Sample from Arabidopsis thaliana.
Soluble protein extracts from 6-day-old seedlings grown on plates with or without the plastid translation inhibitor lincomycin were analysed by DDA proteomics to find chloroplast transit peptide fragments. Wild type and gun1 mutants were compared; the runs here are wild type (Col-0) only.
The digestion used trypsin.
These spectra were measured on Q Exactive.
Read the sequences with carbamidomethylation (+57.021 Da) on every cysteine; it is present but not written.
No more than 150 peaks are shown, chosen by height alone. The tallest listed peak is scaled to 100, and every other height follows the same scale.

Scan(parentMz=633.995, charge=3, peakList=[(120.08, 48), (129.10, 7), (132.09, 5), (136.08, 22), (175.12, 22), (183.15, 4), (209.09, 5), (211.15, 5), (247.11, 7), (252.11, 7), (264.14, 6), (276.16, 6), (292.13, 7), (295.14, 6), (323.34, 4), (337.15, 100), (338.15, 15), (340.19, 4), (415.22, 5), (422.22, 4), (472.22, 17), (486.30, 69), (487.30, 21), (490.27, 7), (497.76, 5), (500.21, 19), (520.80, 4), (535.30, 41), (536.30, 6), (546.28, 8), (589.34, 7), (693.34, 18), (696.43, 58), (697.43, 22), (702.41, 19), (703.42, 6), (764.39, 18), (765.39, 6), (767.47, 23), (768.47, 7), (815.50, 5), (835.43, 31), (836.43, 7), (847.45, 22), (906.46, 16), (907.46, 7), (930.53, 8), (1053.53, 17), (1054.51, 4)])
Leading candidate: HNIGLPSQFAAAFSFHR (secure, 99%)
Modified residues: none
Calculated mass: 1898.9540 Da
Share of listed intensity explained: 37%
Backbone bonds with an ion: 10 of 16
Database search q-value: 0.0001
Precursor neutral mass: 1898.963 Da
Order not fixed by the main ion series: H1-N2, I3-G4, P6-Q8, S14-H16
Annotation: 120.08 F immonium; 175.12 y1; 252.11 b2; 415.22 b8-H2O^2; 422.22 b4; 497.76 b9^2; 535.30 b5; 536.30 b5 M+1; 546.28 y4; 693.34 y5; 764.39 y6; 765.39 y6 M+1; 835.43 y7; 836.43 y7 M+1; 847.45 b8; 906.46 y8; 907.46 y8 M+1; 1053.53 y9